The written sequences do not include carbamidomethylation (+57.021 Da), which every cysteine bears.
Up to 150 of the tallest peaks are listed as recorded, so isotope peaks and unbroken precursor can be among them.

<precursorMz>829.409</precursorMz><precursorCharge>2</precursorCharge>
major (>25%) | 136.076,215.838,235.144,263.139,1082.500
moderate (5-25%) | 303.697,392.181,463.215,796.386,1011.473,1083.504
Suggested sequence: YVEAIANTGSFSEAAK [0.90]
Modifications: none | Calculated monoisotopic mass: 1656.7995 Da | Bonds covered: 6 of 15 | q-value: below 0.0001 | From protein: LysR family transcriptional regulator (IGS65_003545, A0AAX1K4E1) | Position in protein: 8-23 | Stretches of unproven order: Y1-V2, N7-T8, G9-K16
Fragment annotation:
796.386,y8
1011.473,y10 +NT
1082.500,y11 +A
263.139,b2 +YV
392.181,b3 +E
463.215,b4 +A
235.144,a2
136.076,Imm-Y
1083.504,y11 13C

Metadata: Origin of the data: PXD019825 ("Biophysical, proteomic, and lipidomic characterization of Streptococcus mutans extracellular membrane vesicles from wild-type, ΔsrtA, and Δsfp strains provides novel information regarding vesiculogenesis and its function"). Source organism: Streptococcus mutans serotype C. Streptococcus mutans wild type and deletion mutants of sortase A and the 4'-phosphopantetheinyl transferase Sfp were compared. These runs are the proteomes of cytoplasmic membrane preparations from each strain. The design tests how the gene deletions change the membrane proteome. Sample details: material: cytoplasmic membrane; medium: Terleckyj defined medium; genotype: sfp deletion. Proteolysis: trypsin. The peptides were measured on Q Exactive HF.